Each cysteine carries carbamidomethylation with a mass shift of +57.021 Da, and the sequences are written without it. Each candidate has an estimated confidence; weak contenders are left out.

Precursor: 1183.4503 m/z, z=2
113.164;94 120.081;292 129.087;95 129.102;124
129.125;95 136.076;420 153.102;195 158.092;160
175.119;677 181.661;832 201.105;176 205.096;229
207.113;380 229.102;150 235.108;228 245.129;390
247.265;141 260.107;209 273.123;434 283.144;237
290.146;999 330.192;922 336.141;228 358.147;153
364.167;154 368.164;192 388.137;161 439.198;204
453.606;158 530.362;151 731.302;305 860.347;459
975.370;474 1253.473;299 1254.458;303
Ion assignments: 120.081: F immonium | 136.076: Y immonium | 158.092: y1-NH3 | 175.119: y1 | 201.105: PM-CO internal | 205.096: FG internal | 207.113: a2 | 229.102: PM internal | 235.108: b2 | 260.107: GMA internal | 273.123: y2-NH3 | 290.146: y2 | 336.141: FGM internal | 358.147: PME internal | 364.167: b3-H2O | 368.164: YFG internal | 439.198: b4 | 731.302: y5 | 860.347: y6 | 975.370: y7
ID: AYFGMAPMEDYDDEYYDDR 90%
Calculated monoisotopic mass: 2364.8827 Da | Precursor error: +1.4 ppm | Share of listed intensity explained: 61% | Cleavages seen: 7 of 18 | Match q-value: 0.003 | Measured neutral mass: 2364.886 Da

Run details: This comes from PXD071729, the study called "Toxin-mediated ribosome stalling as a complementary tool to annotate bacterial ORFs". The specimen is from Mycobacterium tuberculosis H37Rv. The enzyme used for digestion was trypsin. Note that the instrument was Orbitrap Eclipse.